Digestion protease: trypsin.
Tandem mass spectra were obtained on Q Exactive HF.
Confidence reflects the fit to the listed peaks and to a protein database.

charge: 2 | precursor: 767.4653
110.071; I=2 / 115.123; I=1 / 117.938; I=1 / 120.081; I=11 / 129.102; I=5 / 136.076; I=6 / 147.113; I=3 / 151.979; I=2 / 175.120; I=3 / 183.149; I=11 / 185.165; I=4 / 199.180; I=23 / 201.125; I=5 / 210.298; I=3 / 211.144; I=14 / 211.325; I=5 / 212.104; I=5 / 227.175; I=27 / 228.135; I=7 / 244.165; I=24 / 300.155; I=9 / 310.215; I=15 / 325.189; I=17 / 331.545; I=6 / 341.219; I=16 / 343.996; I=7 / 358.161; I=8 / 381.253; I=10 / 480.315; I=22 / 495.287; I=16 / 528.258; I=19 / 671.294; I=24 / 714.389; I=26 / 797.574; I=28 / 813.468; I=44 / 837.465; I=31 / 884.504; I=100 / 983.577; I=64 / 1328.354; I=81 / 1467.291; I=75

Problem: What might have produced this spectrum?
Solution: ILNPIVAVLDEIPK (almost certain, 99%)

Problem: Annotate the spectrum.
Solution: 129.102 [y1-H2O], 147.113 [y1], 183.149 [PI-CO internal], 199.180 [a2], 211.144 [PI internal], 212.104 [NP internal], 227.175 [b2], 228.135 [LN internal], 244.165 [y2], 325.189 [LNP internal], 341.219 [b3], 358.161 [LDE internal], 480.315 [PIVAV internal], 813.468 [y7], 884.504 [y8], 983.577 [y9]

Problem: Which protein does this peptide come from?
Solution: Non-canonical E2 ubiquitin-conjugating enzyme C-terminal domain-containing protein (PPAR00522_LOCUS3678, A0A7S0YFD4, Polytomella parva), residues 96 to 109.

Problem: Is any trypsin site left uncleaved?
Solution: None.

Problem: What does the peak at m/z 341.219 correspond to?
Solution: The peak at m/z 341.219 comes from b3, that is, the first 3 residues (ILN), charge 1+.